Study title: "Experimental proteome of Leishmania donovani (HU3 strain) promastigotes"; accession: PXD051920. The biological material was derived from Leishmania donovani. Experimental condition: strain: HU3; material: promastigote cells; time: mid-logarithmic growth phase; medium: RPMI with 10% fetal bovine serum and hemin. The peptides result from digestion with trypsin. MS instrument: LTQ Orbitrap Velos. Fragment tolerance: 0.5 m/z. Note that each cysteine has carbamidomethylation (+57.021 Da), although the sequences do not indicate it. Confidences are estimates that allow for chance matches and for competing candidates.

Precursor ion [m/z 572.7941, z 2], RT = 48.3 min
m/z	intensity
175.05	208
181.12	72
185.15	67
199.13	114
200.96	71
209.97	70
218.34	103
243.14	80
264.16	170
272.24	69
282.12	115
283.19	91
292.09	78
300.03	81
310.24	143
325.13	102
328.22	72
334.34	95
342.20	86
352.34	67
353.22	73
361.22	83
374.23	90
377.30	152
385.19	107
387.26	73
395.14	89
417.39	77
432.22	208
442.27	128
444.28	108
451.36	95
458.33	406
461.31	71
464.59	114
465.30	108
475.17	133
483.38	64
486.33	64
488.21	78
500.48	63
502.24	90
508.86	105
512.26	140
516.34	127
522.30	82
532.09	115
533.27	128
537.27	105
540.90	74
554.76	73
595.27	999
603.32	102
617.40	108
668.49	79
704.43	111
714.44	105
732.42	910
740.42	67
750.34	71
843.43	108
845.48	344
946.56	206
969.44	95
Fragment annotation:
- y1, 175.05
- b2-H2O, 181.12
- b2, 199.13
- a3, 272.24
- b3-H2O, 282.12
- b3, 300.03
- y3, 361.22
- a4, 385.19
- y4, 432.22
- y9++ or a5, 522.30
- y5, 595.27
- y6, 732.42
- y7, 845.48
- y8, 946.56
Shortlist:
  TPTLHYAGER (99%)
PTMs: none
Formula: C50H77N15O16
Precursor error: +5.6 ppm
Bond coverage: 7 of 9
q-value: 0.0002
Measured neutral mass: 1143.574 Da
Order not shown by the fragments: T1-P2, G8-E9